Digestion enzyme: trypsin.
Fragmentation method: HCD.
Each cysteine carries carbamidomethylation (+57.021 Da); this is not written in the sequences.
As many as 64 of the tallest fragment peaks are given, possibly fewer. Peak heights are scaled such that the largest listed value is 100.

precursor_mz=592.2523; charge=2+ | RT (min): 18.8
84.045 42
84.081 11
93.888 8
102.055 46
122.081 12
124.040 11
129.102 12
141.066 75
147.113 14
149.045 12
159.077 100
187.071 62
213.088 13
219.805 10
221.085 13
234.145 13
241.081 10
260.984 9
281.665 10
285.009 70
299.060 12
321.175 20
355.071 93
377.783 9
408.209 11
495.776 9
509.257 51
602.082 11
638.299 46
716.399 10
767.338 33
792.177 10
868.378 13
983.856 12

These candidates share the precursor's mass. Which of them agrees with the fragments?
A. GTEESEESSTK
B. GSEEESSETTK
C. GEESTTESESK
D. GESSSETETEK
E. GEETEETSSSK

Choice E (GEETEETSSSK). How many b and y ions does each candidate match? 3 for A, 1 for B, 4 for C, 2 for D and 8 for E.

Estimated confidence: 0.99
Fragment assignments: 84.045 imm E-H2O, 84.081 imm K-NH3, 102.055 imm E, 129.102 y1-H2O, 147.113 y1, 159.077 a2, 187.071 b2, 234.145 y2, 321.175 y3, 408.209 y4, 509.257 y5, 638.299 y6, 767.338 y7